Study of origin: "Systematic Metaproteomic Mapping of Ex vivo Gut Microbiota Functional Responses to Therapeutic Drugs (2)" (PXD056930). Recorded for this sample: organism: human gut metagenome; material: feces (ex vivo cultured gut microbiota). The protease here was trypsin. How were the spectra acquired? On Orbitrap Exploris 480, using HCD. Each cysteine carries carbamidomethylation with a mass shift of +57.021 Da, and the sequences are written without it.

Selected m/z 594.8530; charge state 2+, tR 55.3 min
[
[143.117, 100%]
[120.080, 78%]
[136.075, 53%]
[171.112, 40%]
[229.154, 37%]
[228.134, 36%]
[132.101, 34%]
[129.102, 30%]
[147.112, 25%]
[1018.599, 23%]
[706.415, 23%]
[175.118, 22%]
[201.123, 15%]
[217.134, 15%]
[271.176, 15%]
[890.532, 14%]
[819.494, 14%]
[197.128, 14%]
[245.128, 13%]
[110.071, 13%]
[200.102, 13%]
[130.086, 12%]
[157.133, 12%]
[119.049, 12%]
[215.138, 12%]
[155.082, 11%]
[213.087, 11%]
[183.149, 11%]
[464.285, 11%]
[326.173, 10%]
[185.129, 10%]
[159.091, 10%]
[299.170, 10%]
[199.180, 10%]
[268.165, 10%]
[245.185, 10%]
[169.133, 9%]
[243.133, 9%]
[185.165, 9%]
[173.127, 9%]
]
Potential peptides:
#1 GIGAAILEAFVK (very high)
Formula: C56H93N13O15
Monoisotopic mass: 1187.6914 Da
Precursor error: +0.0 ppm
Intensity explained: 64%
Cleavages seen: 7 of 11
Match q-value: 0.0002
Ion assignments:
[
[143.117, 100%] <a2>
[120.080, 78%] <imm. F>
[136.075, 53%] <?>
[171.112, 40%] <b2>
[229.154, 37%] <y2-NH3>
[228.134, 36%] <b3>
[132.101, 34%] <?>
[129.102, 30%] <y1-H2O>
[147.112, 25%] <y1>
[1018.599, 23%] <y10>
[706.415, 23%] <y6>
[175.118, 22%] <?>
[201.123, 15%] <?>
[217.134, 15%] <?>
[271.176, 15%] <a4>
[890.532, 14%] <y8>
[819.494, 14%] <y7>
[197.128, 14%] <?>
[245.128, 13%] <?>
[110.071, 13%] <?>
[200.102, 13%] <internal-GAA>
[130.086, 12%] <y1-NH3>
[157.133, 12%] <internal-AI-CO>
[119.049, 12%] <?>
[215.138, 12%] <internal-LE-CO>
[155.082, 11%] <?>
[213.087, 11%] <?>
[183.149, 11%] <?>
[464.285, 11%] <y4>
[326.173, 10%] <?>
[185.129, 10%] <internal-AI>
[159.091, 10%] <?>
[299.170, 10%] <b4>
[199.180, 10%] <?>
[268.165, 10%] <?>
[245.185, 10%] <?>
[169.133, 9%] <?>
[243.133, 9%] <internal-LE>
[185.165, 9%] <?>
[173.127, 9%] <?>
]